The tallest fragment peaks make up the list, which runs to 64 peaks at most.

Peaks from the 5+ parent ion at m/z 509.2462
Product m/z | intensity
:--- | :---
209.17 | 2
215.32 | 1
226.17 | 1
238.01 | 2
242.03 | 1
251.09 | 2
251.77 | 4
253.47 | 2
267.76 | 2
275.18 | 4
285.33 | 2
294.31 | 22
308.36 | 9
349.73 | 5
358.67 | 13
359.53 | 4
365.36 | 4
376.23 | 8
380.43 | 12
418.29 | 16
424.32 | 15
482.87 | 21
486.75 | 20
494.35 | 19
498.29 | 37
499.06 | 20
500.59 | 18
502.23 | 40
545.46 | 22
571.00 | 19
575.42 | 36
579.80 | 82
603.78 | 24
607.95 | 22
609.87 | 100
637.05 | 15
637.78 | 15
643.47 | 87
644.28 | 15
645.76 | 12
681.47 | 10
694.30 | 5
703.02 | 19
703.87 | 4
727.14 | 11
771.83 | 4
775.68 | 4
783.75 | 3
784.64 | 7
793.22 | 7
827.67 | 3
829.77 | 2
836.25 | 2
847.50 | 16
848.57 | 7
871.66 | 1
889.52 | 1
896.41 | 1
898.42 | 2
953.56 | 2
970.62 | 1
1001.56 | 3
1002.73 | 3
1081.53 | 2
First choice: GGIHHITGVEHNEEGKPSESASNR
P(correct): 99%
Close rivals: none found
PTMs: none
Calculated mass: 2541.1956 Da
Precursor error: -0.4 ppm
Protein's organism: Staphylococcus aureus
Residues the ladder does not order: G1-H4, G8-V9, E13-K16, P17-E19, S20-A21, S22-R24
Matched peaks:
609.87,y17^3+
643.47,y18^3+
502.23,b5
703.02,y13^2+
847.50,y8
418.29,b12^3+
424.32,y8^2+
358.67,b7^2+
645.76,y12^2+
308.36,b6^2+
376.23,y3
251.77,b5^2+
365.36,b4
1001.56,b10
267.76,y5^2+
836.25,y15^2+

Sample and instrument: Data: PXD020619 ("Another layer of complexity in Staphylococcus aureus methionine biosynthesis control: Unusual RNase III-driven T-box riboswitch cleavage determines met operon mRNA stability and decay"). organism=Staphylococcus aureus subsp. aureus str. Newman. Conditions of this sample: strain: Newman; material: cells; medium: chemically defined medium without methionine; treatment: methionine addition after methionine deprivation; dose: 10 mM methionine. Proteins were cut into peptides with trypsin. Low-resolution MS/MS; allow 0.5 m/z on fragment masses.